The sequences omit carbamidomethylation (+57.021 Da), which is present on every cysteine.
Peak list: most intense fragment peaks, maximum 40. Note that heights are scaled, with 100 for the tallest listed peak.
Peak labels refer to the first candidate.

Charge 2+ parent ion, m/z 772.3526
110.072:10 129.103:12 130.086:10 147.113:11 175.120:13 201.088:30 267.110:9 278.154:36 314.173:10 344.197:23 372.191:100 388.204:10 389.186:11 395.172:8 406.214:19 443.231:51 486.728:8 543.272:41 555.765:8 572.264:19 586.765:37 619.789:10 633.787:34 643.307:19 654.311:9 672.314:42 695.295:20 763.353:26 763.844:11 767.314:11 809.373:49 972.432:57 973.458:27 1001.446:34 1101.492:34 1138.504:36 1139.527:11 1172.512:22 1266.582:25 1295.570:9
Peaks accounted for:
147.113,y1 +K
278.154,y2 +M
406.214,y3 +Q
543.272,y4 +H
672.314,y5 +E
809.373,y6 +H
972.432,y7 +Y
486.728,y7²⁺
1101.492,y8 +E
1172.512,y9 +A
586.765,y9²⁺
643.307,y10²⁺ +L
372.191,b3 +(-17.03)-QFL
443.231,b4 +A
572.264,b5 +E
1001.446,b8 +YHE
1138.504,b9 +H
633.787,b10²⁺ +Q
129.103,y1-H2O
130.086,y1-NH3
388.204,y3-H2O
389.186,y3-NH3
654.311,y5-H2O
344.197,a3
763.353,prec-H2O²⁺
763.844,prec-NH3²⁺
201.088,int(AE)
267.110,int(HE)
314.173,int(LAE)
395.172,int(EHQ)
110.072,imm H
Match: (-17.03)-QFLAEYHEHQMK
Reliability: 99%
Modified residues: cyclisation to pyroglutamate on the N-terminus; Molecular formula: C70H98N18O20S; Calculated mass: 1542.6925 Da; Bond coverage: 10 of 11; From protein: Serine protease HTRA4 (HTRA4, P83105); Position in protein: 360-371; Taxon: Homo sapiens; Observed mass: 1542.691 Da; Order not fixed by the main ion series: Q1-F2

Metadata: The sample was prepared from Homo sapiens. Digestion enzyme: trypsin. Tandem mass spectra were obtained by HCD.